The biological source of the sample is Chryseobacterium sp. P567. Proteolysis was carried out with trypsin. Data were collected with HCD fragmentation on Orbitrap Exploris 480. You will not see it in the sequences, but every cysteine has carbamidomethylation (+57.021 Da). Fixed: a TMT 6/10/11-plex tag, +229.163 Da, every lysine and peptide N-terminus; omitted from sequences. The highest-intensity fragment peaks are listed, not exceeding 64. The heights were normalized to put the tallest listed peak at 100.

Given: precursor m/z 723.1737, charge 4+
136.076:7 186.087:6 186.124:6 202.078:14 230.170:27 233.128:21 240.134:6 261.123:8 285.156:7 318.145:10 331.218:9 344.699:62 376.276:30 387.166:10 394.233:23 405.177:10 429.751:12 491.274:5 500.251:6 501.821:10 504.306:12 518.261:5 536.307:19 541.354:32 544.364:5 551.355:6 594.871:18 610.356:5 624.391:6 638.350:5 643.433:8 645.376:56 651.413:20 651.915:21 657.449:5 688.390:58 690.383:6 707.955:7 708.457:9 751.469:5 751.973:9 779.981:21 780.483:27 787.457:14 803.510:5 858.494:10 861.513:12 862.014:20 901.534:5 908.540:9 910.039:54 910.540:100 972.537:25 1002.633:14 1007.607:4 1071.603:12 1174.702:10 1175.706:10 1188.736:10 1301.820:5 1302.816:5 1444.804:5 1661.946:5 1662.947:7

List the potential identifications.
1. TPLM(ox)VANVPYGSILSVKPGDK (99%)

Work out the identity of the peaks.
- y(13)++ 13C, 910.540
- b(4), 688.390
- y(4), 645.376
- y(13)++, 910.039
- b(3), 541.354
- y(1), 376.276
- tag ion, 230.170
- y(11)++ 13C, 780.483
- b(7), 972.537
- PY-CO internal, 233.128
- y(8)++ 13C, 651.915
- y(11)++, 779.981
- y(8)++, 651.413
- y(12)++ 13C, 862.014
- y(7)++, 594.871
- b(5), 787.457
- y(5), 1002.633
- y(12)++, 861.513
- b(8), 1071.603
- y(5)++, 501.821
- PYGS internal, 405.177
- y(7), 1188.736
- PYG internal, 318.145
- b(6), 858.494
- b(7)-CH4SO, 908.540
- b(1), 331.218
- y(9)++ 13C, 708.457
- PY internal, 261.123
- VAN internal, 285.156
- y(9)++, 707.955
- imm Y, 136.076
- b(4)-CH4SO, 624.391
- y(6)++, 551.355
- AN internal, 186.087
- y(8) 13C, 1302.816
- SVK internal, 544.364
- LSVK internal, 657.449
- y(13)-NH3++, 901.534
- PYGSI internal, 518.261
- y(8), 1301.820
- y(10)++, 751.469
- b(8)-CH4SO, 1007.607

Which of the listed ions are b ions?
b1, b3, b4, b5, b6, b7 and b8.

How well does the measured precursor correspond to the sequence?
Theory gives m/z 723.1736; the error is then +0.1 ppm.

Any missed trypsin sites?
Zero missed sites.